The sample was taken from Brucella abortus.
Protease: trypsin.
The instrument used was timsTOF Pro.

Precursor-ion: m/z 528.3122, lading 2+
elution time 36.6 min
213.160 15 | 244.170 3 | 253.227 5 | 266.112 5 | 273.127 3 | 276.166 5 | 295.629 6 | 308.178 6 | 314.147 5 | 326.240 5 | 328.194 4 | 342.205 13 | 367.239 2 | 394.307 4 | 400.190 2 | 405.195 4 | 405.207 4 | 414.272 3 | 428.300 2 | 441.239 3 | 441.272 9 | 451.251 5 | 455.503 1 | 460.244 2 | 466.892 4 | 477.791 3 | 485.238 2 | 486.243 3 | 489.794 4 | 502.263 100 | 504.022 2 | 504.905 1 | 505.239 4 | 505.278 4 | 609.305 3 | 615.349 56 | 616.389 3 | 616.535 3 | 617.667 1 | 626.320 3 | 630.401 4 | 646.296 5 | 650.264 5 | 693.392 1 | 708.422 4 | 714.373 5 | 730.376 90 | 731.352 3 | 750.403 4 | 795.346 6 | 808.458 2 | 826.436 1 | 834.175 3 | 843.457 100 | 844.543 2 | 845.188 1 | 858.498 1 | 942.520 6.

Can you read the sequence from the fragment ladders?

The precursor, m/z 528.3122 with charge state 2+, has neutral mass 1054.610 Da.

y ladder, read from the C-terminal end, beginning with water plus a proton (19.018):
y2 276.166: +257.148 = a gap, perhaps E + K, or R + T
y3 405.207: +129.041 = E
y4 502.263: +97.056 = P
y5 615.349: +113.086 = L/I
y6 730.376: +115.027 = D
y7 843.457: +113.081 = L/I
y8 942.520: +99.063 = V
Whole peptide (MH+) minus the last y ion: 113.10 = L/I

With a proton (1.007) as the starting point, the b ladder from the N-terminus reads:
b2 213.160: +212.153 = a gap, perhaps L/I + V
b3 326.240: +113.080 = L/I
b4 441.272: +115.032 = D

Putting the steps together: LVLDLPE[gap 257.148]. This is not a full sequence. L stands for leucine or isoleucine, which have the same mass.

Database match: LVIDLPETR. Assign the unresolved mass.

- TR: calculated 257.149, observed 257.148
Whole peptide: calculated 1054.602 Da, measured 1054.610.

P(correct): 99%
Peaks accounted for: y2 at 276.166 | y3 at 405.207 | y4 at 502.263 | y5 at 615.349 | y5++ at 308.178 | y6 at 730.376 | y7 at 843.457 | y8 at 942.520 | b2 at 213.160 | b3 at 326.240 | b4 at 441.272 | y4-NH3 at 485.238 | y7-NH3 at 826.436 | internal IDL at 342.205